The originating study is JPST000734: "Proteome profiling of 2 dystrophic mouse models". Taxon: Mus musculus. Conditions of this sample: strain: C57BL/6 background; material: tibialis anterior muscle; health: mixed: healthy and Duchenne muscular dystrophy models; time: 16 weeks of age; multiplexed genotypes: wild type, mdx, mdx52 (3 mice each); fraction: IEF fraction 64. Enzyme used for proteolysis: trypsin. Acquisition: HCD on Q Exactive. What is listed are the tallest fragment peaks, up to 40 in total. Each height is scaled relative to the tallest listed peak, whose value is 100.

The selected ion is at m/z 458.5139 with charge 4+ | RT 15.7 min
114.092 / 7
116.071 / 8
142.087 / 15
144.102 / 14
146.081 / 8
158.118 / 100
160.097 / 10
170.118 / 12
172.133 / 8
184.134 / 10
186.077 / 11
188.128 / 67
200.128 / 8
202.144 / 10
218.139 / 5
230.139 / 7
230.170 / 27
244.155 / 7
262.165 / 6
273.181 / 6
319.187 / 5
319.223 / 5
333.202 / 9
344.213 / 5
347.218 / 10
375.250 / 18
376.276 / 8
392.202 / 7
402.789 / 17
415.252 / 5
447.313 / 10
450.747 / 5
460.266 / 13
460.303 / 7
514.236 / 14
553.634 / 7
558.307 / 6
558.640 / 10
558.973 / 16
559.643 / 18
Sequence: [TMT6plex]-NADRD[Dehydrated]EDK[TMT6plex]AK[TMT6plex]
Confidence: 20%
Lower-ranked matches: [TMT6plex]-NAD[Dehydrated]RDEDK[TMT6plex]AK[TMT6plex] 20%; another sequence or form 60%
These differ only in where the modification sits.
Assignments (best match):
114.092 / 7 none
116.071 / 8 none
142.087 / 15 none
144.102 / 14 none
146.081 / 8 none
158.118 / 100 none
160.097 / 10 none
170.118 / 12 none
172.133 / 8 none
184.134 / 10 none
186.077 / 11 none
188.128 / 67 none
200.128 / 8 none
202.144 / 10 none
218.139 / 5 none
230.139 / 7 none
230.170 / 27 tag ion
244.155 / 7 none
262.165 / 6 none
273.181 / 6 none
319.187 / 5 none
319.223 / 5 none
333.202 / 9 none
344.213 / 5 b1
347.218 / 10 none
375.250 / 18 none
376.276 / 8 y1
392.202 / 7 b5++
402.789 / 17 y3++
415.252 / 5 b2
447.313 / 10 y2
450.747 / 5 none
460.266 / 13 none
460.303 / 7 y4++
514.236 / 14 b7++
553.634 / 7 none
558.307 / 6 none
558.640 / 10 none
558.973 / 16 none
559.643 / 18 none